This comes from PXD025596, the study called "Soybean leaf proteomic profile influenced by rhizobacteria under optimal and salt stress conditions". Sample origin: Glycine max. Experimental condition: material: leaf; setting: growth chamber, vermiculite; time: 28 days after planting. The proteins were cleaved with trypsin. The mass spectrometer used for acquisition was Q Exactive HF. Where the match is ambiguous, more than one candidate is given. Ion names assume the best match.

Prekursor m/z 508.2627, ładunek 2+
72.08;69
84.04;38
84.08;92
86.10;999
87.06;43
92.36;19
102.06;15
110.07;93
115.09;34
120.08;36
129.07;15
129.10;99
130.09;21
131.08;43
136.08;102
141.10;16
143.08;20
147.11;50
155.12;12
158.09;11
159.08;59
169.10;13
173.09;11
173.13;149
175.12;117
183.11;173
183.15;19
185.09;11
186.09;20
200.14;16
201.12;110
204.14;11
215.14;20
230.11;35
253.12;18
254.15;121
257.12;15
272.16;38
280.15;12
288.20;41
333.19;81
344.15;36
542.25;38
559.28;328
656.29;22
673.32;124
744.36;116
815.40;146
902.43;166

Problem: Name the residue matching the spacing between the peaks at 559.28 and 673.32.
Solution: The match is asparagine (N): gap 114.04, residue mass 114.04.

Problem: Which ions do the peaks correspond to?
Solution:
175.12,y1+
333.19,y3+
559.28,y5+
280.15,y5++
673.32,y6+
744.36,y7+
815.40,y8+
902.43,y9+
201.12,b2+
272.16,b3+
158.09,y1-NH3+
542.25,y5-NH3+
656.29,y6-NH3+
183.11,b2-H2O+
254.15,b3-H2O+
173.13,a2+
115.09,int(AA-CO)
131.08,int(SA-CO)
143.08,int(AA)
159.08,int(SA)
186.09,int(AN)
230.11,int(SAA)
257.12,int(AAN)
344.15,int(SAAN)
84.04,imm(E-H2O)
86.10,imm(L/I)
87.06,imm(N)
102.06,imm(E)

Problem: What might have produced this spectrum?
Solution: ISAANPEGTR, probability 99%

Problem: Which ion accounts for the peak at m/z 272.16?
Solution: Identity of m/z 272.16: b3+ - the first 3 residues (ISA), charge 1+.

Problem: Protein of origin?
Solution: Ubiquitin-fold modifier-conjugating enzyme 1 (LOC100527748, C6T5A5), residues 58 to 67; it is shared, with other genes numbering 1.